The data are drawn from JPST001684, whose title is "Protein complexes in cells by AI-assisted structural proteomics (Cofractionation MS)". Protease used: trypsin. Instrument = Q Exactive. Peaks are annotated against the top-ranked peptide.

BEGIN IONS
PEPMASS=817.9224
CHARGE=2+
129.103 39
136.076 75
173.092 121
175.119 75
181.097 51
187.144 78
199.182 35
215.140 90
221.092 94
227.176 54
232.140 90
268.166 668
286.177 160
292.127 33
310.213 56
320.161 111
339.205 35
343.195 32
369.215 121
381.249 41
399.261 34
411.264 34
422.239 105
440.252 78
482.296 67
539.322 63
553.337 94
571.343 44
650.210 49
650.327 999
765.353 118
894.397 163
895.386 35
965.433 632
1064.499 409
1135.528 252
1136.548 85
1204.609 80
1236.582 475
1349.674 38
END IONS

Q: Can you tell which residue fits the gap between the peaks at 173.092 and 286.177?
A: Taking the difference yields 113.085, in agreement with leucine or isoleucine (L/I), residue mass 113.084.

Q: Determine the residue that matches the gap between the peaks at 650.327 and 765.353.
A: The separation is 115.026, consistent with aspartate (D) at residue mass 115.027.

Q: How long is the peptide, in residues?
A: 16 residues long.

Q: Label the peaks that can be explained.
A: y1 175.119, y2 232.140, y6 650.327, y7 765.353, y8 894.397, y9 965.433, y10 1064.499, y11 1135.528, y12 1236.582, y13 1349.674, b2 173.092, b3 286.177, b4 399.261, b6 571.343, b3-H2O 268.166, b4-H2O 381.249, b5-H2O 482.296, b6-H2O 553.337, internal-TI-CO 187.144, internal-IL-CO 199.182, internal-TI 215.140, internal-GY 221.092, internal-IL 227.176, internal-TAVA 343.195, immonium Y 136.076

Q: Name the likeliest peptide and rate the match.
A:
#1 ATILTAVAEDPTGYGR (0.99)

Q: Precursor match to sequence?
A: The calculated m/z is 817.9229, so the error is -0.6 ppm.